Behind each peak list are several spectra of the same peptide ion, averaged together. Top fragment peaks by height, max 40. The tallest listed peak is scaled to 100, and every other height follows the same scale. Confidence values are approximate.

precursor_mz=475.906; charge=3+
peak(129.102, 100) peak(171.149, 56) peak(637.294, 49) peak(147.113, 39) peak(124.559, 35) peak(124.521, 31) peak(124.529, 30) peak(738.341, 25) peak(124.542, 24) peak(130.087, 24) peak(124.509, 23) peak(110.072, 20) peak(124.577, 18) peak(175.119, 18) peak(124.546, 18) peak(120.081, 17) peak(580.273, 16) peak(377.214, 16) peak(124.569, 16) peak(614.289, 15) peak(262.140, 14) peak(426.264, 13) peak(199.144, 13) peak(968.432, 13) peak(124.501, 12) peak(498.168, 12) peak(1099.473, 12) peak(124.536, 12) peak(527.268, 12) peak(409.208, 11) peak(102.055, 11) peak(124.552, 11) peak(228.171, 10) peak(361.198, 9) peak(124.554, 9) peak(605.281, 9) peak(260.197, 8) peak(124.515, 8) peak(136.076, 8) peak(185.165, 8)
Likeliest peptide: VVKMTETGGNFDK
Confidence: 99%
Chemical formula: C61H100N16O21S | Explained intensity: 53% | Protein: 3-hydroxydecanoyl-[acyl-carrier-protein] dehydratase (fabA, P0A6Q3) | Taxon: Escherichia coli | Order taken from the database: T5-E6, G9-N10
Peak identities: y1 at 147.113; y2 at 262.140; y3 at 409.208; y5 at 580.273; y6 at 637.294; y7 at 738.341; y9 at 968.432; y10 at 1099.473; y11++ at 614.289; b2 at 199.144; y1-H2O at 129.102; y1-NH3 at 130.087; y11-H2O++ at 605.281; a2 at 171.149; imm. E at 102.055; imm. F at 120.081

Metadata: The sample under study is from Escherichia coli. Method used for fragmentation: HCD.